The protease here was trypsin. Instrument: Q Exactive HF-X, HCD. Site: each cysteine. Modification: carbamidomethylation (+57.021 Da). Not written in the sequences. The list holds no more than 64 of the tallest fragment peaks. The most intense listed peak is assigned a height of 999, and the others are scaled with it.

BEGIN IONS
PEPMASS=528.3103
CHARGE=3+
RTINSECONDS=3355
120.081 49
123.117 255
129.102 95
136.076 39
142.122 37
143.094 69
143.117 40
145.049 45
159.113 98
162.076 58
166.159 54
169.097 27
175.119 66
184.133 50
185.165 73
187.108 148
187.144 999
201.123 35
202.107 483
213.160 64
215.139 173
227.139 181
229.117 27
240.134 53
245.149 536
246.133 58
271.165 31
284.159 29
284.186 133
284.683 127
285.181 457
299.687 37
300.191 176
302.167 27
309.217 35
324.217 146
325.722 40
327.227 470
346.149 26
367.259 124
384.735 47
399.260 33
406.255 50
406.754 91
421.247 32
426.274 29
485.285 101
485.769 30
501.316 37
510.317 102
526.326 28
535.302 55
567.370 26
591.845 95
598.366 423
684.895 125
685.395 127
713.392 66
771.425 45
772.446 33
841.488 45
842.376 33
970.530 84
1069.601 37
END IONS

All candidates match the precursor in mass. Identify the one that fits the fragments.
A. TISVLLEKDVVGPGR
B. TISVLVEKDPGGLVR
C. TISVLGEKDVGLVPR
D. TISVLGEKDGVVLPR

It's B: TISVLVEKDPGGLVR. b and y ions matched: 8 for A, 15 for B, 7 for C and 7 for D.

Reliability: very high
Explained peaks:
175.119: y1
501.316: y5
598.366: y6
299.687: y6++
713.392: y7
841.488: y8
421.247: y8++
970.530: y9
485.769: y9++
1069.601: y10
535.302: y10++
591.845: y11++
684.895: y13++
215.139: b2
302.167: b3
284.159: b3-H2O
187.144: a2
300.191: int ISV
399.260: int SVLV
685.395: y13++ M+1